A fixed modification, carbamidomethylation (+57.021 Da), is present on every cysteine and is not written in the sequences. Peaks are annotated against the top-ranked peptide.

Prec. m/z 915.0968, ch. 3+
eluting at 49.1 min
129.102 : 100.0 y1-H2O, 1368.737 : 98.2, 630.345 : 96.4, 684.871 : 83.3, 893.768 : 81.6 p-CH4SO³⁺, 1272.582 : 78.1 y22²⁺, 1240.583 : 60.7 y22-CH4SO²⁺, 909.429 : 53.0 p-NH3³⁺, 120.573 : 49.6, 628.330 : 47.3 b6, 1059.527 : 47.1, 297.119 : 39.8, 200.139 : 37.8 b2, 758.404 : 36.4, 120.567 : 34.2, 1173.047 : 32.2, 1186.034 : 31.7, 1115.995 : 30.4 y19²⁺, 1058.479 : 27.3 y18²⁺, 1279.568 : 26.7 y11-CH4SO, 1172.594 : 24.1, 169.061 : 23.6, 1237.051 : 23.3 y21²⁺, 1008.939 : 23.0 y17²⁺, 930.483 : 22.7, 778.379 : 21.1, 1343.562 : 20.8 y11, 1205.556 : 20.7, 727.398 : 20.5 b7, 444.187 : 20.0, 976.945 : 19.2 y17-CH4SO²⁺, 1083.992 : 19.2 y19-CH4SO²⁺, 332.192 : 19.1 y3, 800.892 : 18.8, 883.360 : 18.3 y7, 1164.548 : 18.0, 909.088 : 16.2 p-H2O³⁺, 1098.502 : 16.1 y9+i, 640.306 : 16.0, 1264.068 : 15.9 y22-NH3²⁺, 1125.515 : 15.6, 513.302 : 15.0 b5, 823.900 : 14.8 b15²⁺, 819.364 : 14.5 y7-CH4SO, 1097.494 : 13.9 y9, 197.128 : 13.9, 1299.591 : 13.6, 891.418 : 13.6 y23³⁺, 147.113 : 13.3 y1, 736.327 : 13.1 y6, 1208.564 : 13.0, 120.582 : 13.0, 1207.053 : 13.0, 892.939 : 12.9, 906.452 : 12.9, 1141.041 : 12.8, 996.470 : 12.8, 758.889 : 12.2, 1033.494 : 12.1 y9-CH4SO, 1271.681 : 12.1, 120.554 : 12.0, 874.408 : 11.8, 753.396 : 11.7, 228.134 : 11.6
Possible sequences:
#1 AKAELDVSESELKDMTIM(+15.99)M(+15.99)EQGQK	confident
PTMs: oxidation on M18 and oxidation on M19
Formula: C112H191N29O44S3
Theoretical neutral mass: 2742.2762 Da
Precursor mass error: -2.8 ppm
Explained intensity: 48%
Bonds covered: 12 of 23
From protein: Chromosome condensation protein dpy-27 (dpy-27, P48996)
Taxon: Caenorhabditis elegans

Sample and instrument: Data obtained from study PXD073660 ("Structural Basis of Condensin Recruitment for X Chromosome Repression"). The sample analysed here came from Caenorhabditis elegans. Recorded for this sample: treatment: BS3 cross-linking; dose: 0.5 mM BS3; extract: in-gel trypsin digest of cross-linked bands. Protease used: trypsin. Acquisition instrument: Orbitrap Ascend.